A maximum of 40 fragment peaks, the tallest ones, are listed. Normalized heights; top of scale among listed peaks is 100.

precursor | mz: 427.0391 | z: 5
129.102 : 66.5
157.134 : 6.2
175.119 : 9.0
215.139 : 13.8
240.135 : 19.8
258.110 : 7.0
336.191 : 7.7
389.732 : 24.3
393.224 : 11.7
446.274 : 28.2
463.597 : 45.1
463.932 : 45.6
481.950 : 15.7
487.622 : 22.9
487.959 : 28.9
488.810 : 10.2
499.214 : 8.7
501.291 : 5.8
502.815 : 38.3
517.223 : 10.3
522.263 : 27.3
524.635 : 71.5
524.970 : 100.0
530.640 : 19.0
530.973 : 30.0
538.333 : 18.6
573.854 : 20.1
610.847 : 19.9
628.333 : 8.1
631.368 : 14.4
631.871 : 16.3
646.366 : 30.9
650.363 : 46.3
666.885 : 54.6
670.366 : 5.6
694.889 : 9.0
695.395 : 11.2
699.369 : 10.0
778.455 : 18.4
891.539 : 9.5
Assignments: 175.119 (y(1)+ +R), 488.810 (y(8)++), 610.847 (y(10)++ +ED), 646.366 (y(11)++ +A), 694.889 (y(12)++ +P), 463.597 (y(12)+++), 501.291 (y(13)+++ +L), 517.223 (b(5)+), 499.214 (b(5)-H2O+), 463.932 (y(12)+++ isotope), 695.395 (y(12)++ isotope)
Peptide: ESSNVILPAEDGKLRPHLR
Estimated confidence: 0.90
Molecular formula: C92H155N29O29 | Precursor mass error: +2.1 ppm | Bonds covered: 7 of 18 | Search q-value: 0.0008 | Protein match: L-glutamate gamma-semialdehyde dehydrogenase (Amuc_2066, B2UPA5) | Residues: 132-150 | Precursor neutral mass: 2130.159 Da | Residues whose order the peaks leave open: E1-V5, E10-D11, G12-L18
Probably mixed in: IEKADAALLKKEFAR (4+, m/z 426.50): 393.224 (y(3)+), 522.263 (y(4)+), 628.333 (b(6)+), 650.363 (y(5)+), 699.369 (b(7)+), 778.455 (y(6)+), 891.539 (y(7)+)

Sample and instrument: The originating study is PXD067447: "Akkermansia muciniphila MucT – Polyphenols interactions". The origin of the sample is Akkermansia muciniphila ATCC BAA-835. The sample: strain: MucT (ATCC BAA-835); material: cells; medium: basal medium; treatment: vehicle control; time: 12 h. The peptides result from digestion with trypsin. Spectra were acquired by HCD fragmentation; the instrument was Orbitrap Exploris 480.